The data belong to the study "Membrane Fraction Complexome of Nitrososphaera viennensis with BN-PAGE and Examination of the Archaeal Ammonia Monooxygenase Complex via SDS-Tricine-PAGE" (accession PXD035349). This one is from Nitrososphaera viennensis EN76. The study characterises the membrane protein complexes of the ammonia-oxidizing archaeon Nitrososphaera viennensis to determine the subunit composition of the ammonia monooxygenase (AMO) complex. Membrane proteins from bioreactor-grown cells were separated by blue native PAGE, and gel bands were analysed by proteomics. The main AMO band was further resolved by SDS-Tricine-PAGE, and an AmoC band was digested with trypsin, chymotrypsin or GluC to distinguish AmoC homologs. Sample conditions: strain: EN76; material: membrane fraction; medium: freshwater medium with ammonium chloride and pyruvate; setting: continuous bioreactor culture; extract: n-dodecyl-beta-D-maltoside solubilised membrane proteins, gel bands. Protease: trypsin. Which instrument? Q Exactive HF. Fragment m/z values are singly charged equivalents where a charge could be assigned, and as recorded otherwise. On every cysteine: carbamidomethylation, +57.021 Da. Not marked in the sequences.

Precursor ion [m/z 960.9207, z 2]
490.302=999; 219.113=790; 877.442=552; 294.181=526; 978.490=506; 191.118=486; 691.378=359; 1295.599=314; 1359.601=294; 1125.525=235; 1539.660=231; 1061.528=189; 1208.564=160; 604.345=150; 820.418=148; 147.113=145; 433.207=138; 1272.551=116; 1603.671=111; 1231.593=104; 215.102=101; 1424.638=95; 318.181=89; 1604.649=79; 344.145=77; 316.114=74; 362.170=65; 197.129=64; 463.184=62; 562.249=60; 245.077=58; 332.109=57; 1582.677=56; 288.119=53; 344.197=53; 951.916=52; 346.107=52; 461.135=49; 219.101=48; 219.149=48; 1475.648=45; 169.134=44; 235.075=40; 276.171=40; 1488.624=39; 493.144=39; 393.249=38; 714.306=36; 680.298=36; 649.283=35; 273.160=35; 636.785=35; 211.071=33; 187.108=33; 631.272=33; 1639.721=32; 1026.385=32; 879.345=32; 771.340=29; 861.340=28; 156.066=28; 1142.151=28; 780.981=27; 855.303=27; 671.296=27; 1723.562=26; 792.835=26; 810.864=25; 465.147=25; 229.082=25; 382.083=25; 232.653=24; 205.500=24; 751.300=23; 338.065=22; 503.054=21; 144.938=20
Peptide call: AFVDESM[+15.9949]M[+15.9949]TGESNPVFK
How sure: very high, 99%
Could also be: none in contention
Calculated monoisotopic mass: 1919.8281 Da
Explained intensity: 86%
Cleavages seen: 15 of 16
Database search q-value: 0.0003
Neutral mass: 1919.827 Da
Ion assignments:
y1	147.11
int. PV-CO	169.13
int. VD-CO	187.11
a2	191.12
int. PV	197.13
int. VD	215.10
b2	219.11
int. SM[+15.9949]	235.08
int. DE	245.08
y2-H2O	276.17
int. TGE	288.12
y2	294.18
b3	318.18
int. DES	332.11
int. VDE	344.15
int. PVF	344.20
int. FVD	362.17
y3	393.25
b4	433.21
y4	490.30
b5	562.25
y5	604.35
b6-H2O	631.27
y11++	636.79
b6	649.28
y12-H2O++	671.30
y12++	680.30
y6	691.38
y7	820.42
y8	877.44
precursor-H2O++	951.92
y9	978.49
b9-H2O	1026.39
y10-CH4SO	1061.53
y10	1125.53
y11-CH4SO	1208.56
y11	1272.55
y12-CH4SO	1295.60
y12	1359.60
y13-CH4SO	1424.64
y13	1488.62
y14-CH4SO	1539.66
y14	1603.67